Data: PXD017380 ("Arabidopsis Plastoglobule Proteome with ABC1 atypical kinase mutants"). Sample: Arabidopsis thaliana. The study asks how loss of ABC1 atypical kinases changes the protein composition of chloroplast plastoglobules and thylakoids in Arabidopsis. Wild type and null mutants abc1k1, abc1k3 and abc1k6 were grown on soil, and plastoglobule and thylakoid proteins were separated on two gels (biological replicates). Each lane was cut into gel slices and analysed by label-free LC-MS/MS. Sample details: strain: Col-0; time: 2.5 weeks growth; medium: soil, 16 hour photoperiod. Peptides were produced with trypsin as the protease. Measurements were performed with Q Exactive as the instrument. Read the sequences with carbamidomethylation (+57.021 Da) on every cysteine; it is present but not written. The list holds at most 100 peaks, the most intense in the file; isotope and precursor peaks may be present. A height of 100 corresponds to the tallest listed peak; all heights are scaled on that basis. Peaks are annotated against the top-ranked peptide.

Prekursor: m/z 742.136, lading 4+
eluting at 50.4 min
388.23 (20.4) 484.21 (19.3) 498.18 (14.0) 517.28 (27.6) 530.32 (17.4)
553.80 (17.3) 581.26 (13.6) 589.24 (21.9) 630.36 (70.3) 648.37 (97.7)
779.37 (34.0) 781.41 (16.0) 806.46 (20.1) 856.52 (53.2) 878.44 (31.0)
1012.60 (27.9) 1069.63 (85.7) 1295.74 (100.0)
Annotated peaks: y(3) 388.23, y(4) 517.28, y(5) 630.36, y(7) 856.52, y(9) 1012.60, y(10) 1069.63, y(12) 1295.74, y(12)++ 648.37
Proposed sequence: ADDCIGPEVETLVASLPEGGVLLLENVR (confidence 90%)
Modifications: only the fixed ones; Monoisotopic mass: 2964.5114 Da; Share of listed intensity explained: 70%; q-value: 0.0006